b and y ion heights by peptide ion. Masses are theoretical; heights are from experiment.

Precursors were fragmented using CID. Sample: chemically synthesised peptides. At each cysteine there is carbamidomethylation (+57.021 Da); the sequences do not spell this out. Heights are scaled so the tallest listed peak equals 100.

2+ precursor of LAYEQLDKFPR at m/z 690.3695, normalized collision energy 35
272.172	18	y(2)
348.192	4	b(3)
388.227	1	y(6)^2+
419.240	31	y(3)
452.256	7	y(7)^2+
477.234	6	b(4)
481.253	1	b(8)^2+
516.777	9	y(8)^2+
547.335	90	y(4)
598.309	100	y(9)^2+
603.314	2	b(10)^2+
605.293	10	b(5)
633.828	41	y(10)^2+
662.362	38	y(5)
718.377	9	b(6)
775.446	32	y(6)
833.404	37	b(7)
903.505	36	y(7)
961.499	8	b(8)
1032.547	21	y(8)
1108.567	19	b(9)
1195.611	13	y(9)
1205.620	2	b(10)
1266.648	1	y(10)

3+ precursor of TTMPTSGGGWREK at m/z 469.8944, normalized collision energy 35
147.113	1	y(1)
203.103	8	b(2)
276.155	1	y(2)
334.143	1	b(3)
338.182	1	y(5)^2+
395.204	1	y(7)^2+
489.244	1	y(9)^2+
537.770	37	y(10)^2+
603.290	100	y(11)^2+
618.336	1	y(4)
619.276	1	b(6)
631.285	1	b(12)^2+
653.814	6	y(12)^2+
676.297	1	b(7)
732.379	1	y(6)
733.319	1	b(8)
789.400	1	y(7)
790.340	1	b(9)
876.432	1	y(8)
1074.533	1	y(10)
1132.520	1	b(11)

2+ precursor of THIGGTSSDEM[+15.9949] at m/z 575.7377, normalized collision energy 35
166.053	25	y(1)
239.114	6	b(2)
295.096	7	y(2)
352.198	8	b(3)
371.180	1	b(8)^2+
409.219	5	b(4)
410.123	6	y(3)
428.693	2	b(9)^2+
466.241	4	b(5)
497.155	11	y(4)
567.289	100	b(6)
584.187	5	y(5)
654.321	13	b(7)
685.234	2	y(6)
741.353	7	b(8)
742.256	8	y(7)
799.277	8	y(8)
856.380	25	b(9)
912.362	3	y(9)
985.422	53	b(10)

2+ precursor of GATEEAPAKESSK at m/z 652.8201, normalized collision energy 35
230.114	3	b(3)
234.145	4	y(2)
321.177	11	y(3)
325.179	1	y(6)^2+
359.156	3	b(4)
373.706	4	y(7)^2+
409.224	3	y(8)^2+
428.214	2	b(9)^2+
450.219	11	y(4)
473.746	8	y(9)^2+
488.199	8	b(5)
536.251	2	b(11)^2+
538.267	18	y(10)^2+
559.236	12	b(6)
578.314	8	y(5)
579.767	15	b(12)^2+
588.791	51	y(11)^2+
624.309	25	y(12)^2+
656.289	1	b(7)
727.326	4	b(8)
746.404	100	y(7)
817.441	57	y(8)
855.421	2	b(9)
946.484	31	y(9)
984.463	11	b(10)
1071.495	7	b(11)
1075.527	8	y(10)
1158.527	10	b(12)
1176.574	7	y(11)
1247.611	1	y(12)

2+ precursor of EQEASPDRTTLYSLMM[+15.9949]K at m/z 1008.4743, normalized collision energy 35
294.148	8	y(2)
387.151	7	b(3)
425.189	30	y(3)
457.204	5	b(8)^2+
458.188	8	b(4)
501.754	4	y(8)^2+
538.273	36	y(4)
545.220	15	b(5)
552.277	4	y(9)^2+
558.252	14	b(10)^2+
614.794	7	b(11)^2+
625.305	46	y(5)
630.328	3	y(10)^2+
642.273	18	b(6)
696.326	7	b(12)^2+
736.368	18	y(12)^2+
757.300	11	b(7)
779.884	24	y(13)^2+
788.368	77	y(6)
796.384	24	b(14)^2+
815.402	51	y(14)^2+
861.904	29	b(15)^2+
879.924	22	y(15)^2+
901.452	59	y(7)
913.401	16	b(8)
935.422	96	b(16)^2+
943.953	38	y(16)^2+
1002.500	5	y(8)
1014.449	8	b(9)
1103.547	3	y(9)
1115.496	31	b(10)
1228.580	65	b(11)
1259.649	55	y(10)
1374.676	22	y(11)
1391.644	100	b(12)
1471.728	38	y(12)
1478.676	25	b(13)
1558.760	9	y(13)
1591.760	80	b(14)
1722.800	64	b(15)
1758.840	3	y(15)
1869.836	13	b(16)
1886.899	1	y(16)

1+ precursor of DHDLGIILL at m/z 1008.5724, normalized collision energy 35
368.120	1	b(3)
481.204	3	b(4)
538.226	10	b(5)
641.460	2	y(6)
651.310	43	b(6)
756.487	2	y(7)
764.394	66	b(7)
877.478	100	b(8)
893.545	3	y(8)

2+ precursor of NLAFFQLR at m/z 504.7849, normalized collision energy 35
175.119	2	y(1)
228.134	41	b(2)
282.169	3	y(4)^2+
288.203	5	y(2)
299.171	30	b(3)
355.703	1	y(5)^2+
391.221	1	y(6)^2+
416.262	7	y(3)
446.240	18	b(4)
447.763	5	y(7)^2+
563.330	32	y(4)
593.308	4	b(5)
710.398	66	y(5)
721.367	2	b(6)
781.436	100	y(6)
834.451	3	b(7)
894.520	1	y(7)

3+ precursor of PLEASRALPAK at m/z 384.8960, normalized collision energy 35
147.113	8	y(1)
158.105	1	y(3)^2+
211.144	14	b(2)
218.150	1	y(2)
250.166	1	y(5)^2+
315.203	8	y(3)
327.682	3	b(6)^2+
340.187	4	b(3)
363.201	3	b(7)^2+
371.732	2	y(7)^2+
407.251	16	y(8)^2+
411.224	2	b(4)
419.743	13	b(8)^2+
428.287	1	y(4)
468.269	16	b(9)^2+
471.772	100	y(9)^2+
498.256	1	b(5)
499.324	3	y(5)
503.788	11	b(10)^2+
528.314	64	y(10)^2+
654.357	1	b(6)
655.425	1	y(6)
725.394	2	b(7)
742.457	2	y(7)
813.494	1	y(8)
838.478	7	b(8)
935.531	1	b(9)